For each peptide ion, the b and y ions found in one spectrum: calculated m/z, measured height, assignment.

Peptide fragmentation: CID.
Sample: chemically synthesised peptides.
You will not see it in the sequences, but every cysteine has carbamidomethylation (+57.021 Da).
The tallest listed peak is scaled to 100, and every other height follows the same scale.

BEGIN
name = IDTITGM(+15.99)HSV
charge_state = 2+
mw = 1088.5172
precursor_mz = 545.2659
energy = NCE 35
'647.282','100' "y6"
'486.726','35' "b9++"
'861.413','30' "y8"
'431.210','26' "y8++"
'330.166','24' "b3"
'760.366','17' "y7"
'229.118','15' "b2"
'342.177','14' "y3"
'443.250','14' "b4"
'489.213','8' "y4"
'324.145','6' "y6++"
'976.440','4' "y9"
'380.687','3' "y7++"
'748.355','3' "b7"
'205.118','2' "y2"
'601.319','2' "b6"
'885.413','2' "b8"
'972.445','1' "b9"
END

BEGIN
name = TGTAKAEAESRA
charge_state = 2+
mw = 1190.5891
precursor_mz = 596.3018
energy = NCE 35
'733.348','100' "y7"
'551.778','78' "b11++"
'662.310','47' "y6"
'333.188','45' "y3"
'533.268','33' "y5"
'861.442','33' "y8"
'859.416','29' "b9"
'466.743','20' "y9++"
'530.293','19' "b6"
'431.225','16' "y8++"
'517.267','15' "y10++"
'545.778','14' "y11++"
'659.336','12' "b7"
'932.480','12' "y9"
'331.161','8' "b4"
'462.231','8' "y4"
'459.256','7' "b5"
'260.124','5' "b3"
'730.373','5' "b8"
'246.156','2' "y2"
'473.727','1' "b10++"
END

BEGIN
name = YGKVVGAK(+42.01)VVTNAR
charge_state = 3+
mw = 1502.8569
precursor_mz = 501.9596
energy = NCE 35
'560.315','100' "y5"
'423.248','84' "b8++"
'472.782','82' "b9++"
'461.247','64' "y4"
'659.383','61' "y6"
'522.316','36' "b10++"
'845.488','20' "b8"
'360.199','16' "y3"
'415.248','15' "y7++"
'572.840','15' "b11++"
'231.127','14' "y4++"
'547.324','14' "b5"
'944.556','13' "b9"
'280.661','11' "y5++"
'479.277','11' "y9++"
'349.187','9' "b3"
'330.195','8' "y6++"
'675.382','8' "b7"
'642.393','5' "y12++"
'246.156','4' "y2"
'448.255','4' "b4"
'629.861','4' "b12++"
'450.767','3' "y8++"
'604.345','3' "b6"
'665.380','3' "b13++"
'528.812','2' "y10++"
'175.119','1' "y1"
'670.904','1' "y13++"
END

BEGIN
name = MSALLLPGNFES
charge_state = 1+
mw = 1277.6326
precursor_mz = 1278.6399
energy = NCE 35
'650.278','100' "y6"
'763.362','20' "y7"
'1173.597','9' "b11"
'1044.555','8' "b10"
'629.369','4' "b6"
'876.446','3' "y8"
'1060.567','3' "y10"
'897.486','2' "b9"
'989.530','1' "y9"
END

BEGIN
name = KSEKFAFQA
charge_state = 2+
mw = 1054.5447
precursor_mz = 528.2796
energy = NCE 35
'927.457','100' "y8"
'483.756','68' "b8++"
'838.446','51' "b7"
'691.377','30' "b6"
'840.425','19' "y7"
'473.272','15' "b4"
'711.382','14' "y6"
'620.340','13' "b5"
'218.114','12' "y2"
'365.182','11' "y3"
'419.727','11' "b7++"
'345.177','10' "b3"
'583.287','9' "y5"
'436.219','5' "y4"
'464.232','5' "y8++"
'216.134','3' "b2"
'420.716','3' "y7++"
'310.674','2' "b5++"
'346.192','2' "b6++"
'356.195','1' "y6++"
END

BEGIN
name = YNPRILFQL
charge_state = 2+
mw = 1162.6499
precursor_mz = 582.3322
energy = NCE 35
'516.785','100' "b8++"
'886.551','54' "y7"
'757.436','47' "b6"
'278.114','24' "b2"
'407.229','23' "y3"
'904.504','17' "b7"
'443.779','12' "y7++"
'260.160','8' "y2"
'644.352','6' "b5"
'520.313','5' "y4"
'531.267','4' "b4"
'1032.562','4' "b8"
'633.397','3' "y5"
'452.756','2' "b7++"
'789.498','2' "y6"
'1000.594','1' "y8"
END

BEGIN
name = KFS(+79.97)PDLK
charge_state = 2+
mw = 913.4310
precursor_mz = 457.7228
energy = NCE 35
'655.249','100' "b5"
'260.197','92' "y2"
'472.277','18' "y4"
'786.343','9' "y6"
'639.275','7' "y5"
'147.113','6' "y1"
'276.171','6' "b2"
'443.169','6' "b3"
'768.333','6' "b6"
'328.128','3' "b5++"
'540.222','3' "b4"
'384.670','2' "b6++"
'393.675','2' "y6++"
'375.224','1' "y3"
END

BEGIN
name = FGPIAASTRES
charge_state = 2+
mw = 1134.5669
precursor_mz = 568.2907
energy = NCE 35
'650.310','100' "y6"
'466.246','97' "y9++"
'721.348','89' "y7"
'515.769','68' "b10++"
'486.271','49' "b5"
'579.273','47' "y5"
'901.489','22' "b9"
'492.241','20' "y4"
'557.308','19' "b6"
'415.234','13' "b4"
'391.194','10' "y3"
'451.248','8' "b9++"
'834.432','7' "y8"
'302.150','6' "b3"
'931.484','6' "y9"
'494.757','5' "y10++"
'644.340','4' "b7"
'235.092','3' "y2"
'988.506','3' "y10"
'745.388','2' "b8"
'205.097','1' "b2"
END

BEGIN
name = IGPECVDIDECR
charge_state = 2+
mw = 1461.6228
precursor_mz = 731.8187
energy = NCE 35
'646.766','100' "y10++"
'675.277','31' "y11++"
'807.330','30' "y6"
'1066.429','19' "y8"
'579.219','18' "y4"
'906.399','16' "y7"
'692.303','14' "y5"
'464.192','11' "y3"
'656.307','9' "b6"
'335.150','7' "y2"
'771.334','7' "b7"
'884.418','6' "b8"
'999.445','5' "b9"
'397.208','3' "b4"
'557.239','3' "b5"
'1128.488','2' "b10"
'1195.472','2' "y9"
'598.240','1' "y9++"
'1292.525','1' "y10"
'1349.546','1' "y11"
END